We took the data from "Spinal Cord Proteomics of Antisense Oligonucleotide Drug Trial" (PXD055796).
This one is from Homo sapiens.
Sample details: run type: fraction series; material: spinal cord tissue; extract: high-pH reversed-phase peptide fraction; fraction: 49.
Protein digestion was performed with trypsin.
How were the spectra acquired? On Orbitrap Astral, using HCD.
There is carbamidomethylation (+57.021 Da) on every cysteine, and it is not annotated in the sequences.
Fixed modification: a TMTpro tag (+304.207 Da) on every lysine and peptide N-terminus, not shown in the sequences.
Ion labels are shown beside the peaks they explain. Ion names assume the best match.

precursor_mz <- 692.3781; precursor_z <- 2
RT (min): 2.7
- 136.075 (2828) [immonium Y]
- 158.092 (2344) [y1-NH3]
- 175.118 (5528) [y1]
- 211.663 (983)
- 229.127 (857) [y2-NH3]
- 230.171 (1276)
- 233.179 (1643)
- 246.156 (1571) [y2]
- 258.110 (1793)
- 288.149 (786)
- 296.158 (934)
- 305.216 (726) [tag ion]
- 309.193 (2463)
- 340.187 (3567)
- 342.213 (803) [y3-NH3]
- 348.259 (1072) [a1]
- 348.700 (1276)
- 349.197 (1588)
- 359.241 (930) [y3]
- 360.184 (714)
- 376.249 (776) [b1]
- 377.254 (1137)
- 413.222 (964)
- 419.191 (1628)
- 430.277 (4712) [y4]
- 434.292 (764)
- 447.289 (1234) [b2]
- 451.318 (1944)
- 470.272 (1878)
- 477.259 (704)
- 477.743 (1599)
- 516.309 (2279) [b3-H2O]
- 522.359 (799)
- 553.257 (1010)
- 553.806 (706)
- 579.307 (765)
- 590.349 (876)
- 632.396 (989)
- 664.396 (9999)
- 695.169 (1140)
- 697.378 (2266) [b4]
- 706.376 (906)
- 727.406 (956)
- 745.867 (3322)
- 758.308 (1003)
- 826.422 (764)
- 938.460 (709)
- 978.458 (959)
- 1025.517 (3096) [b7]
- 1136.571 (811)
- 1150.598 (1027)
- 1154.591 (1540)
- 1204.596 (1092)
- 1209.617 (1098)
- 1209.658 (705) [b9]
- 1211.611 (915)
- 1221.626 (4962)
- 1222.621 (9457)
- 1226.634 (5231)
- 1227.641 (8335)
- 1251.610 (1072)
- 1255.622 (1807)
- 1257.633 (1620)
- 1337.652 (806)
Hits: {"AASYQEALAR": "very high"}
Mods: only the fixed ones
Calculated monoisotopic mass: 1382.7479 Da
Share of listed intensity explained: 26%
Bond coverage: 7 of 9
Organism: Homo sapiens
Peptide ends: one end was not made by the enzyme